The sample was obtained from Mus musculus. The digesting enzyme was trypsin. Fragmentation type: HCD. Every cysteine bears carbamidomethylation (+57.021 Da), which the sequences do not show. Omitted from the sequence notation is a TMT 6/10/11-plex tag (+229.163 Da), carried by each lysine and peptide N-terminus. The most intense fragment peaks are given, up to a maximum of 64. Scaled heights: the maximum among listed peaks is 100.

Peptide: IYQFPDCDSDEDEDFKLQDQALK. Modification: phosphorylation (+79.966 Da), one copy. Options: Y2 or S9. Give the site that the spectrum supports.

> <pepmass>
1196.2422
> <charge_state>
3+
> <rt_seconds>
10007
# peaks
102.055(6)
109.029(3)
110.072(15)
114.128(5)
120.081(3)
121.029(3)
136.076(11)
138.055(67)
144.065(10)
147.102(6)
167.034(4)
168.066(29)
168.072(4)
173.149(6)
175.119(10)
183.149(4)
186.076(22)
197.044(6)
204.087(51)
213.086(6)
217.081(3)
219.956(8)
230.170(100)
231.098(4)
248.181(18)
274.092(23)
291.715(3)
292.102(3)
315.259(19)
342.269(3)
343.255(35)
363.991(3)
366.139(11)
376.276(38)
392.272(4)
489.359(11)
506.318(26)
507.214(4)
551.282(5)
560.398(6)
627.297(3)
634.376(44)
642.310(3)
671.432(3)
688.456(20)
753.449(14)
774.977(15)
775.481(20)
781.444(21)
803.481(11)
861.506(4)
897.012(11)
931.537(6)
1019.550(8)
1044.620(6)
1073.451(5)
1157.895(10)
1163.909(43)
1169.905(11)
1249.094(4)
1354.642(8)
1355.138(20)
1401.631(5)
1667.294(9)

b2 at 506.318, b3 at 634.376 and b4 at 781.444 can be matched with the modification on S9, but not with it on Y2. Site: S9. Peptide: IYQFPDCDS(ph)DEDEDFKLQDQALK.

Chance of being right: 0.99
Fragment assignments:
mz,ion
376.28,y1
489.36,y2
560.40,y3
688.46,y4
803.48,y5
931.54,y6
1044.62,y7
774.98,y9^2
897.01,y11^2
343.26,b1
506.32,b2
634.38,b3
781.44,b4
671.43,y4-17
1354.64,y19-98^2
315.26,a1
753.45,a4
102.06,immonium E
120.08,immonium F
136.08,immonium Y
230.17,intact tag
775.48,y9^2 iso1
1355.14,y19-98^2 iso1